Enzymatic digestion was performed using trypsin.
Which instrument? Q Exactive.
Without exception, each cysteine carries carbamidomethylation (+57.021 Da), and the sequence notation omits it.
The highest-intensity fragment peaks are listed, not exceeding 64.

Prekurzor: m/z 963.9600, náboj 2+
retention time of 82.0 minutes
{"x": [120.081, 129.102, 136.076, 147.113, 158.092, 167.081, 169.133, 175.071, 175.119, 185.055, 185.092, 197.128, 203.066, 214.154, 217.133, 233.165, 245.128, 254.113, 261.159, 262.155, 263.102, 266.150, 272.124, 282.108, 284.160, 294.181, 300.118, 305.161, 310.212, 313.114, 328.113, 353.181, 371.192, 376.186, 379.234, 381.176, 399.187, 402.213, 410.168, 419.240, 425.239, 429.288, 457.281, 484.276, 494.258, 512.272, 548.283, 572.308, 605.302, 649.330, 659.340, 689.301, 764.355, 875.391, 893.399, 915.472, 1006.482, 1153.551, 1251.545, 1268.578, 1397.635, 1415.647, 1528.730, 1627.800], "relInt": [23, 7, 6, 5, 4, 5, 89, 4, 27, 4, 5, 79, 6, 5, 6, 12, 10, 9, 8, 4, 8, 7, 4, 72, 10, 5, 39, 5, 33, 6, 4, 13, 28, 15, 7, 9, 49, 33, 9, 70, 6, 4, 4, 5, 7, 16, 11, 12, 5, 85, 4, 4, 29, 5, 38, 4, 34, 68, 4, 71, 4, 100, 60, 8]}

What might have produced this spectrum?
1. DSPVLFDFIEDTEPFR: 99%

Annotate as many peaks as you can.
120.081 -> imm F | 158.092 -> y(1)-17 | 167.081 -> SP-18 internal | 169.133 -> PV-28 internal | 175.071 -> a(2) | 175.119 -> y(1) | 185.055 -> b(2)-18 | 185.092 -> SP internal | 197.128 -> PV internal | 203.066 -> b(2) | 217.133 -> PF-28 internal | 233.165 -> LF-28 internal | 245.128 -> PF internal | 261.159 -> LF internal | 263.102 -> FD internal | 266.150 -> SPV-18 internal | 272.124 -> a(3) | 282.108 -> b(3)-18 | 284.160 -> SPV internal | 300.118 -> b(3) | 305.161 -> y(2)-17 | 310.212 -> PVL internal | 371.192 -> a(4) | 376.186 -> LFD internal | 381.176 -> b(4)-18 | 399.187 -> b(4) | 402.213 -> y(3)-17 | 410.168 -> FDF internal | 419.240 -> y(3) | 457.281 -> PVLF internal | 484.276 -> a(5) | 494.258 -> b(5)-18 | 512.272 -> b(5) | 548.283 -> y(4) | 572.308 -> PVLFD internal | 649.330 -> y(5) | 659.340 -> b(6) | 764.355 -> y(6) | 875.391 -> y(7)-18 | 893.399 -> y(7) | 1006.482 -> y(8) | 1153.551 -> y(9) | 1251.545 -> y(10)-17 | 1268.578 -> y(10) | 1397.635 -> y(11)-18 | 1415.647 -> y(11) | 1528.730 -> y(12) | 1627.800 -> y(13)

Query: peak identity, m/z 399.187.
m/z 399.187 is b(4): the first 4 residues (DSPV), charge 1+.

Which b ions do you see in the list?
b2, b3, b4, b5 and b6.